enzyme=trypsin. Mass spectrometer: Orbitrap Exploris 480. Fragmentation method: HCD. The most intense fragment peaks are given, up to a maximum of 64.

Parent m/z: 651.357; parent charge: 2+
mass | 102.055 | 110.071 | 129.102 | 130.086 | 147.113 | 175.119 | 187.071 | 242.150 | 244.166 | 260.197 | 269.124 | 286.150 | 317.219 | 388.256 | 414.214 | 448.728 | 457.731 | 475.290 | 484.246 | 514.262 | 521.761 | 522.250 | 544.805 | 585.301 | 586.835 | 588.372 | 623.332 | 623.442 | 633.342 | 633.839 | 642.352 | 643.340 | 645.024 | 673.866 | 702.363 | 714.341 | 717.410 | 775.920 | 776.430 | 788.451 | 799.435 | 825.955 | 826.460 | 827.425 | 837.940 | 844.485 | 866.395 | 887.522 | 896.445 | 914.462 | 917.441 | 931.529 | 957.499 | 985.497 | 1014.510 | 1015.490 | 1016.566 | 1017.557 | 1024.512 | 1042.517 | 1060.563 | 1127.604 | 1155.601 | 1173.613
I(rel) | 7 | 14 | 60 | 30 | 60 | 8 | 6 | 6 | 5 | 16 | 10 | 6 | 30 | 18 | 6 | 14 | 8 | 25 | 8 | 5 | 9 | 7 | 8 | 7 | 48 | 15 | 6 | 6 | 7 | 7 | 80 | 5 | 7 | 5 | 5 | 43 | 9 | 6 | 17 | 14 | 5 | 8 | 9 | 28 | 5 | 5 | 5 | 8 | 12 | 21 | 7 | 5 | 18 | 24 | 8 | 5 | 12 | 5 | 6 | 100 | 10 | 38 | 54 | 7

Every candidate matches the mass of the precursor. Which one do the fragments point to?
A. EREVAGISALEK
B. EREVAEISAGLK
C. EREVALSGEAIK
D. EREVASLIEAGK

B, which is EREVAEISAGLK. Count the b and y ions that match: 10 for A, 23 for B, 13 for C and 10 for D.

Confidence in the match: firm, 99%
Matched peaks: a1+ 102.055 | y1-H2O+ 129.102 | y1-NH3+ 130.086 | y1+ 147.113 | int. AGL 242.150 | y2+ 260.197 | b2-NH3+ 269.124 | b2+ 286.150 | y3+ 317.219 | y4+ 388.256 | b7++ 414.214 | b8-H2O++ 448.728 | b8++ 457.731 | y5+ 475.290 | b9-H2O++ 484.246 | b4+ 514.262 | b10++ 521.761 | b5+ 585.301 | y11++ 586.835 | y6+ 588.372 | p-H2O++ 642.352 | b6+ 714.341 | y7+ 717.410 | y8+ 788.451 | a7+ 799.435 | b7+ 827.425 | y9+ 887.522 | b8-H2O+ 896.445 | b8+ 914.462 | a9+ 957.499 | b9+ 985.497 | y10+ 1016.566 | b10-H2O+ 1024.512 | b10+ 1042.517 | a11+ 1127.604 | b11+ 1155.601